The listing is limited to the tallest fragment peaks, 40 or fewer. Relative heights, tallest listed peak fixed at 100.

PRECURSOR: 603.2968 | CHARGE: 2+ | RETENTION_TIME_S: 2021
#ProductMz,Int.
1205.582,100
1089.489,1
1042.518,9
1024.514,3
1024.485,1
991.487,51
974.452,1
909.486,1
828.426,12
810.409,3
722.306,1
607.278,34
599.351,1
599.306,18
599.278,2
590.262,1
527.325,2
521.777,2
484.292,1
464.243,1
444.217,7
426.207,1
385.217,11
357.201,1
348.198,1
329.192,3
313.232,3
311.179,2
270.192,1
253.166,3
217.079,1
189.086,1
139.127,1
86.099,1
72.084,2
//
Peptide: VDLRDPGRDY, confident
Monoisotopic mass: 1204.5836 Da | Precursor mass error: -3.8 ppm | Share of listed intensity explained: 79% | Bond coverage: 5 of 9 | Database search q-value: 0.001 | Protein: THO complex subunit 5 (THOC5, Q13769) | Position in protein: 43-52 | Protein's organism: Homo sapiens | Observed mass: 1204.579 Da | Residues the ladder does not order: V1-D2, L3-R4, P6-R8
Fragment assignments:
311.179	int. PGR
385.217	int. DLR
426.207	int. RDPG
484.292	b_4
590.262	y_5-17
599.306	b_5
607.278	y_5
722.306	y_6
909.486	b_8
974.452	y_8-17
991.487	y_8
1024.514	b_9
1089.489	y_9-17
1205.582	precursor

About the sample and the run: The specimen is from Homo sapiens. Sample conditions: strain: LCL 721.220; material: B-lymphoblast cell line; genotype: HLA-B*44:02 with tapasin; extract: MHC class I immunoaffinity purified peptides, acid eluted; fraction: 2. No enzymatic digestion preceded the measurement of these peptides. The measurements were made on TripleTOF 5600.